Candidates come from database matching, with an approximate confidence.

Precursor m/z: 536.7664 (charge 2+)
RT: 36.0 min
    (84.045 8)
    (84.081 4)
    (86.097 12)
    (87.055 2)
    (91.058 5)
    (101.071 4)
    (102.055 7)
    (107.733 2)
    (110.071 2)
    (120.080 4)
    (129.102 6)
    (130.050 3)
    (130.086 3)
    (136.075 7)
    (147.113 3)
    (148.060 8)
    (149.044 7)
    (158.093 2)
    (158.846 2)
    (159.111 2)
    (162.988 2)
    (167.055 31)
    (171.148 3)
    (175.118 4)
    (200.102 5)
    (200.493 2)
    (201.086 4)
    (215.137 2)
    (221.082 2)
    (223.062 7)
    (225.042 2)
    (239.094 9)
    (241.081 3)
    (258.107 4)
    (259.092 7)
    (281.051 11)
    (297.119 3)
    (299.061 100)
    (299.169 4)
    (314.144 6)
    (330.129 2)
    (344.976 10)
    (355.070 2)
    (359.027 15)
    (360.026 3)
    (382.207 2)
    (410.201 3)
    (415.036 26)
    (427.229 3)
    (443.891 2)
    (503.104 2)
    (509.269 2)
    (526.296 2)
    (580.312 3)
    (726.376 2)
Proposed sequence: QNALVAEAQE
Estimated probability: 98%
Formula: C44H73N13O18 | Calculated monoisotopic mass: 1071.5197 Da | Precursor mass error: -1.3 ppm | Share of listed intensity explained: 21% | Bonds covered: 5 of 9 | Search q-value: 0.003 | Observed mass: 1071.518 Da | Order taken from the database: Q1-A3, A6-E7, A8-Q9
Identified fragments: [(84.045, "imm(E-H2O)"), (86.097, "imm(L/I)"), (87.055, "imm(N)"), (101.071, "a1"), (102.055, "imm(E)"), (130.050, "y1-H2O"), (148.060, "y1"), (258.107, "y2-H2O"), (259.092, "y2-NH3"), (297.119, "b3-NH3"), (314.144, "b3"), (330.129, "y3-NH3"), (410.201, "b4-NH3"), (427.229, "b4"), (509.269, "b5-NH3"), (526.296, "b5"), (580.312, "b6-NH3"), (726.376, "b7")]

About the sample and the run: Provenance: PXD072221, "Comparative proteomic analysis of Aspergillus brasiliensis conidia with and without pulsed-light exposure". Sample species: Aspergillus brasiliensis CBS 101740. The sample: strain: CBS 101740; material: conidia; treatment: pulsed light; dose: 1.24 J/cm2. Protease used: trypsin. The experiment used Q Exactive HF as its mass spectrometer.